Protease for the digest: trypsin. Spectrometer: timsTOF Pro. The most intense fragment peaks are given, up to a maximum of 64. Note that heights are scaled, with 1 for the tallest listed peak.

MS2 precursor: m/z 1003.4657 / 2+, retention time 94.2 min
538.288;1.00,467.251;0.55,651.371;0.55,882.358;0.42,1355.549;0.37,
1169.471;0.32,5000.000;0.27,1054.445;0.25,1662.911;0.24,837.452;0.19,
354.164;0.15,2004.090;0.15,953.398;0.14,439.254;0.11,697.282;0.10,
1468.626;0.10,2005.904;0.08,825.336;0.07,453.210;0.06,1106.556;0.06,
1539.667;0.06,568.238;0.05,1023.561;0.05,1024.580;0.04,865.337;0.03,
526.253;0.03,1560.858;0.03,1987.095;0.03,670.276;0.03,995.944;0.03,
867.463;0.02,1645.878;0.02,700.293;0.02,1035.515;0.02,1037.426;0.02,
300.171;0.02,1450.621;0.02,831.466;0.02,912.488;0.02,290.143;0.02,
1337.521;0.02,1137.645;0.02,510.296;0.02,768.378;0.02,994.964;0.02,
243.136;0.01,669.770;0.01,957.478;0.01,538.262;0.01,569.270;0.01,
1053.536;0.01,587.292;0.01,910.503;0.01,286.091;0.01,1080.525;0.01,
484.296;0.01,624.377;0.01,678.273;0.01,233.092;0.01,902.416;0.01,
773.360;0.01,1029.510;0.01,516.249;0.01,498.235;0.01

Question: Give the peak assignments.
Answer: 290.143 y2, 453.210 y3, 568.238 y4, 697.282 y5, 825.336 y6, 882.358 y7, 953.398 y8, 1054.445 y9, 1169.471 y10, 1355.549 y11, 678.273 y11^2, 1468.626 y12, 1539.667 y13, 354.164 b3, 467.251 b4, 538.288 b5, 651.371 b6, 837.452 b7, 1053.536 b9, 865.337 y7-NH3, 1037.426 y9-NH3, 669.770 y11-NH3^2, 1450.621 y12-H2O, 1035.515 b9-H2O, 1106.556 b10-H2O, 439.254 a4, 510.296 a5, 2005.904 precursor, 243.136 int IE, 300.171 int LW, 484.296 int LALW, 516.249 int LWDT

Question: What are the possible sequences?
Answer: (pyro)-QIELALWDTAGQEDYDR
Assignment confidence: 99%

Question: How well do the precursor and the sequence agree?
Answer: Against the calculated m/z of 1003.4605, the error is +5.2 ppm.

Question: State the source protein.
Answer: Uncharacterized protein (EDS130_LOCUS1343, A0A813NAT9, Adineta ricciae), residues 91 to 107 (other genes whose proteins hold it: 5).